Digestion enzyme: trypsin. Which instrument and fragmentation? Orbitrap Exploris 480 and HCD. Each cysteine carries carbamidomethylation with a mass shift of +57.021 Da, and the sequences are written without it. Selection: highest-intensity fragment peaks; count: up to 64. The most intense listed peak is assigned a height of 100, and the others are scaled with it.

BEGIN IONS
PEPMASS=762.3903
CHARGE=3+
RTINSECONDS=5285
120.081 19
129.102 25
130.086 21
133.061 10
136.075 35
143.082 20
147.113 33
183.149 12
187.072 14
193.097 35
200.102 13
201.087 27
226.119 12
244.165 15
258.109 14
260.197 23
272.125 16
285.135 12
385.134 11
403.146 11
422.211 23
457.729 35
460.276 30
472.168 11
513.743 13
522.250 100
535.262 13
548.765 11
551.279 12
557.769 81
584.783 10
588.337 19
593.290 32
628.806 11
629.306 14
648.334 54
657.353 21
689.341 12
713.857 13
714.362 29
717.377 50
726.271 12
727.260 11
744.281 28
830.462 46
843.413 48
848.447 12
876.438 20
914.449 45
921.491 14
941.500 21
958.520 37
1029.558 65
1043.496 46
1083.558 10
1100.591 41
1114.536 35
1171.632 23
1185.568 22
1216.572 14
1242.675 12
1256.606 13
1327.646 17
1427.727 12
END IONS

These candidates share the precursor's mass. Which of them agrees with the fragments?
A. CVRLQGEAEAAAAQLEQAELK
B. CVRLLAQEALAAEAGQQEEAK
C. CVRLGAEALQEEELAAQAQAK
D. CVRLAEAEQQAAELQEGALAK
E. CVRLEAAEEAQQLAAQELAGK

Best fit: A
Matched b and y ion counts: 25 for A, 1 for B, 2 for C, 11 for D and 2 for E.

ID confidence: almost certain, 99%
Fragment annotation: 129.102: y1-H2O | 130.086: y1-NH3 | 143.082: internal AA | 147.113: y1 | 187.072: internal GE | 200.102: internal AQ | 201.087: internal EA | 258.109: internal EQ | 260.197: y2 | 272.125: internal AEA | 422.211: b7²⁺ | 457.729: b8²⁺ | 460.276: y4 | 522.250: b9²⁺ | 548.765: b10-H2O²⁺ | 557.769: b10²⁺ | 588.337: y5 | 593.290: b11²⁺ | 628.806: b12²⁺ | 629.306: b12²⁺ iso1 | 657.353: b5 | 717.377: y6 | 830.462: y7 | 843.413: b7 | 914.449: b8 | 941.500: y8-NH3 | 958.520: y8 | 1029.558: y9 | 1043.496: b9 | 1083.558: y10-NH3 | 1100.591: y10 | 1114.536: b10 | 1171.632: y11 | 1185.568: b11 | 1242.675: y12 | 1256.606: b12 | 1327.646: b13